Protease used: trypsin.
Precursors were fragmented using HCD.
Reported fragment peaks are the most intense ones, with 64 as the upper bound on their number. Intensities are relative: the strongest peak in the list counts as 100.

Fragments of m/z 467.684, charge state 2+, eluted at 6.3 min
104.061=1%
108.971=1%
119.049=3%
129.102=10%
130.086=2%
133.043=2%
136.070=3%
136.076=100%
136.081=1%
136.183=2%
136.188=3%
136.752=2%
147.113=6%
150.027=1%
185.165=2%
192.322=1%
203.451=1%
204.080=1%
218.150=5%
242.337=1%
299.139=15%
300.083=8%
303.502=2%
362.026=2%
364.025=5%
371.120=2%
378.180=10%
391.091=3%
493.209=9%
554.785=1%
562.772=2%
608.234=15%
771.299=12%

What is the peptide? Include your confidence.
#1 YYDDC[Carbamidomethyl]AK	0.99

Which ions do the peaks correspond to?
136.076 = immonium Y, 299.139 = a2, 608.234 = y5, 771.299 = y6, 129.102 = y1-H2O, 378.180 = y3, 493.209 = y4, 147.113 = y1, 218.150 = y2, 391.091 = internal DDC[Carbamidomethyl], 130.086 = y1-NH3, 133.043 = immonium C(cam)